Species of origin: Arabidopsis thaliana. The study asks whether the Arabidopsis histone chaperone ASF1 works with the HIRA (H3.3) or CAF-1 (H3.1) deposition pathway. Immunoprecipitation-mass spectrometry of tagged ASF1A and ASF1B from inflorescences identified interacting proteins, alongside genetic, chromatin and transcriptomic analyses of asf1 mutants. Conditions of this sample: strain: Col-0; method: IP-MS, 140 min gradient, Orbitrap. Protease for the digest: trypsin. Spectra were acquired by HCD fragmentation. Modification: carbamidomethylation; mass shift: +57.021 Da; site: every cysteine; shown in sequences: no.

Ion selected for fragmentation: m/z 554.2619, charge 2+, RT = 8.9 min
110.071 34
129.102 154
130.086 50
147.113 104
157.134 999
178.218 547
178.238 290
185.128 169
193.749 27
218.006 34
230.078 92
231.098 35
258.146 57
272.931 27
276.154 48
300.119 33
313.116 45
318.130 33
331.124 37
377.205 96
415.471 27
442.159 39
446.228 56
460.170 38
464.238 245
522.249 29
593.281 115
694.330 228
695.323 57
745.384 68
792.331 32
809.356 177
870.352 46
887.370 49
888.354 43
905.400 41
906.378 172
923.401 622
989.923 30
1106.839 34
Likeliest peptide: AINDTESTEK, probability 99%
Theoretical neutral mass: 1106.5091 Da
Share of listed intensity explained: 73%
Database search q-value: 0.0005
Observed mass: 1106.509 Da
Cleavage: one end was not made by the enzyme
Peak annotations: 129.102 is y1-H2O | 130.086 is y1-NH3 | 147.113 is y1 | 157.134 is a2 | 185.128 is b2 | 230.078 is int. ND | 231.098 is int. TE | 258.146 is y2-H2O | 276.154 is y2 | 300.119 is int. TES-H2O | 313.116 is int. NDT-H2O | 318.130 is int. TES | 331.124 is int. NDT | 377.205 is y3 | 446.228 is y4-H2O | 460.170 is int. NDTE | 464.238 is y4 | 593.281 is y5 | 694.330 is y6 | 792.331 is y7-NH3 | 809.356 is y7 | 905.400 is y8-H2O | 906.378 is y8-NH3 | 923.401 is y8